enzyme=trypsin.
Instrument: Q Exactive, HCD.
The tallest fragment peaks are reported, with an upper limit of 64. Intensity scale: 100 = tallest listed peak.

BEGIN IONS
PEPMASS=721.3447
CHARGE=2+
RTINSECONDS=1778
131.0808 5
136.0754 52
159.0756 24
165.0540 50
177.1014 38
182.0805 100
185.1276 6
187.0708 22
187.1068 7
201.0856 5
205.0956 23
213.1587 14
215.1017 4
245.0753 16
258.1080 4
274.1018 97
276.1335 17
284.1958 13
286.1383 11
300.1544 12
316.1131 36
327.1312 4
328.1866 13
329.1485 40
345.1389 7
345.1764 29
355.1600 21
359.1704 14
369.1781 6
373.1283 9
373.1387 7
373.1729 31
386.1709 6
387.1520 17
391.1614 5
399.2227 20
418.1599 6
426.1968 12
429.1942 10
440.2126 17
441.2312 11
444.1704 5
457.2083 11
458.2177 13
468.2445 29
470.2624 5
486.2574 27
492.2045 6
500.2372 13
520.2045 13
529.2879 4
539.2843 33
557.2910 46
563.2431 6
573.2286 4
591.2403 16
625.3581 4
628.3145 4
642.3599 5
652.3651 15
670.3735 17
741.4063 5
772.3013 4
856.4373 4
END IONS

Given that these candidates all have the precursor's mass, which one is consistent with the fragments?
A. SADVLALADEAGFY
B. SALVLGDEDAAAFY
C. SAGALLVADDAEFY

Select A (SADVLALADEAGFY). Matched ions (b and y): 13 for A, 3 for B and 3 for C.

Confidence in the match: 99%
Assignments:
| m/z | ion |
|---|---|
| 182.0805 | y1 |
| 329.1485 | y2 |
| 386.1709 | y3 |
| 457.2083 | y4 |
| 772.3013 | y7 |
| 159.0756 | b2 |
| 274.1018 | b3 |
| 373.1729 | b4 |
| 486.2574 | b5 |
| 557.2910 | b6 |
| 670.3735 | b7 |
| 741.4063 | b8 |
| 856.4373 | b9 |
| 355.1600 | b4-H2O |
| 468.2445 | b5-H2O |
| 539.2843 | b6-H2O |
| 652.3651 | b7-H2O |
| 131.0808 | a2 |
| 345.1764 | a4 |
| 177.1014 | int. GF-CO |
| 185.1276 | int. LA |
| 187.0708 | int. AD |
| 187.1068 | int. DV-CO |
| 201.0856 | int. EA |
| 205.0956 | int. GF |
| 213.1587 | int. VL |
| 215.1017 | int. DV |
| 245.0753 | int. DE |
| 258.1080 | int. EAG |
| 276.1335 | int. AGF |
| 284.1958 | int. VLA |
| 286.1383 | int. ADV |
| 300.1544 | int. LAD |
| 316.1131 | int. ADE |
| 328.1866 | int. DVL |
| 387.1520 | int. ADEA |
| 399.2227 | int. ADVL |
| 429.1942 | int. LADE |
| 136.0754 | imm(Y) |